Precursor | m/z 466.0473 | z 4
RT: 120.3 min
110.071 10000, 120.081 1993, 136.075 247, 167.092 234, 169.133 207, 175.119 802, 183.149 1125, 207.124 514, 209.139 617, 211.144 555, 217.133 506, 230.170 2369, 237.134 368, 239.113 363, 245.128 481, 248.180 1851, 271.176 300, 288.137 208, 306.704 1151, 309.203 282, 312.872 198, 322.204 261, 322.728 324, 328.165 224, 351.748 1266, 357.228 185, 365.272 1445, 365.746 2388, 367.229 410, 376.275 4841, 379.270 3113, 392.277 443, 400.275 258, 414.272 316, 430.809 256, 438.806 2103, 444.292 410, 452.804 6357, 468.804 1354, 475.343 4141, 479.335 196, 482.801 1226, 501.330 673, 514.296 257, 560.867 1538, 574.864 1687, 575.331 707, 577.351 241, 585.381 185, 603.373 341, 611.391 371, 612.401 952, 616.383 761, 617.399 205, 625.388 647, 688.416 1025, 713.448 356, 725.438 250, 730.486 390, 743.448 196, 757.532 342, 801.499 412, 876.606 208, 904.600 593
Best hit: (+229.16)-K(+229.16)GLFPFTHVK(+229.16)
Certainty: secure
Mods: a TMT 6/10/11-plex tag on the N-terminus, a TMT 6/10/11-plex tag on K1 and a TMT 6/10/11-plex tag on K10; Calculated mass: 1860.1594 Da; Bonds covered: 8 of 9; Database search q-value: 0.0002; Protein's organism: Mus musculus; Neutral mass: 1860.160 Da
Explained peaks:
110.071	imm(H)
120.081	imm(F)
209.139	int HV-CO
217.133	int FP-CO
230.170	tag ion
237.134	int HV
239.113	int TH
245.128	int FP
306.704	y3²⁺
322.728	b2²⁺
357.228	y4²⁺
376.275	y1
379.270	b3²⁺
444.292	b4-NH3²⁺
452.804	b4²⁺
475.343	y2
501.330	b5²⁺
574.864	b6²⁺
612.401	y3
616.383	b7-H2O²⁺
625.388	b7²⁺
713.448	y4
743.448	b9²⁺
757.532	b3
876.606	a4
904.600	b4

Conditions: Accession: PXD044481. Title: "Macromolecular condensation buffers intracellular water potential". Sample from Mus musculus. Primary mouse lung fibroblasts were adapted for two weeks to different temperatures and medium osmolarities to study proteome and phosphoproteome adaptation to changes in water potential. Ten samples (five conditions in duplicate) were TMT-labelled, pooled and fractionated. Sample details: material: primary lung fibroblasts; tmt channels: control, hypoosmotic, hyperosmotic, low temperature, high temperature (duplicates) mixed in one run. The digesting enzyme was trypsin. Fragmentation was carried out by HCD, with Q Exactive as the instrument.